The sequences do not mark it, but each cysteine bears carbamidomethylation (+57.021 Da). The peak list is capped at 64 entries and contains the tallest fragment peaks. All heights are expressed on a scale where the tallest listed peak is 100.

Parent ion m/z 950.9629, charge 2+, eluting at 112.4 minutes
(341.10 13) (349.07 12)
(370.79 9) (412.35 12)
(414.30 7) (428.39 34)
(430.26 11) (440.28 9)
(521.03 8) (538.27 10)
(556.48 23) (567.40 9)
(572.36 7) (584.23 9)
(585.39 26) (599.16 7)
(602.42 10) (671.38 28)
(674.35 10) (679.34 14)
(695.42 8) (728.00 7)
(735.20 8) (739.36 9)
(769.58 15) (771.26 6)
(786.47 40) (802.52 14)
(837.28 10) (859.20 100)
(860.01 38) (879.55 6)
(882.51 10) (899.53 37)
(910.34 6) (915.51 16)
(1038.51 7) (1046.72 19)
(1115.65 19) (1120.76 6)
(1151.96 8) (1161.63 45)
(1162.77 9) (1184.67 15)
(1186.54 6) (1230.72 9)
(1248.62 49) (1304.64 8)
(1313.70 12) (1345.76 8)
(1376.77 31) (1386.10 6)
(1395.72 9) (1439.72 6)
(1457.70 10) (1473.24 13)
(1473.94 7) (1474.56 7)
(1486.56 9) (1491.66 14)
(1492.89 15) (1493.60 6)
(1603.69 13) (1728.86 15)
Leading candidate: IAPQDQDSFLDDQPGVR [0.98]
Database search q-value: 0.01 | Species: Leishmania donovani | Measured neutral mass: 1899.911 Da | Order taken from the database: I1-A2, P3-Q4, P14-R17
Ion assignments:
(341.10 13) [unassigned] (349.07 12) [unassigned]
(370.79 9) [unassigned] (412.35 12) [unassigned]
(414.30 7) [unassigned] (428.39 34) [y4]
(430.26 11) [unassigned] (440.28 9) [unassigned]
(521.03 8) [unassigned] (538.27 10) [y5-H2O]
(556.48 23) [y5] (567.40 9) [y10++]
(572.36 7) [unassigned] (584.23 9) [unassigned]
(585.39 26) [unassigned] (599.16 7) [unassigned]
(602.42 10) [unassigned] (671.38 28) [y6]
(674.35 10) [unassigned] (679.34 14) [unassigned]
(695.42 8) [unassigned] (728.00 7) [unassigned]
(735.20 8) [unassigned] (739.36 9) [unassigned]
(769.58 15) [y7-NH3] (771.26 6) [unassigned]
(786.47 40) [y7] (802.52 14) [unassigned]
(837.28 10) [unassigned] (859.20 100) [y15++]
(860.01 38) [unassigned] (879.55 6) [unassigned]
(882.51 10) [y8-NH3] (899.53 37) [y8]
(910.34 6) [unassigned] (915.51 16) [unassigned]
(1038.51 7) [unassigned] (1046.72 19) [y9]
(1115.65 19) [b10] (1120.76 6) [unassigned]
(1151.96 8) [unassigned] (1161.63 45) [unassigned]
(1162.77 9) [unassigned] (1184.67 15) [unassigned]
(1186.54 6) [unassigned] (1230.72 9) [b11]
(1248.62 49) [y11] (1304.64 8) [unassigned]
(1313.70 12) [unassigned] (1345.76 8) [b12]
(1376.77 31) [y12] (1386.10 6) [unassigned]
(1395.72 9) [unassigned] (1439.72 6) [unassigned]
(1457.70 10) [unassigned] (1473.24 13) [unassigned]
(1473.94 7) [unassigned] (1474.56 7) [y13-NH3]
(1486.56 9) [unassigned] (1491.66 14) [y13]
(1492.89 15) [unassigned] (1493.60 6) [unassigned]
(1603.69 13) [unassigned] (1728.86 15) [unassigned]

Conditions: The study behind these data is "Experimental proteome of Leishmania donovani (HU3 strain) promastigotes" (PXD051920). Species of origin: Leishmania donovani. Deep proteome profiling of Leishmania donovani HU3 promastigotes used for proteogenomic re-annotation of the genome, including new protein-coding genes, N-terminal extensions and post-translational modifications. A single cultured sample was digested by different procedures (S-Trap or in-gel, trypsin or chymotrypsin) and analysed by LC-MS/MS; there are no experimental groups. The sample: strain: HU3; material: promastigote cells; time: mid-logarithmic growth phase; medium: RPMI with 10% fetal bovine serum and hemin. Digestion protease: trypsin. The instrument in this experiment was LTQ Orbitrap Velos. Fragment tolerance: 0.5 m/z.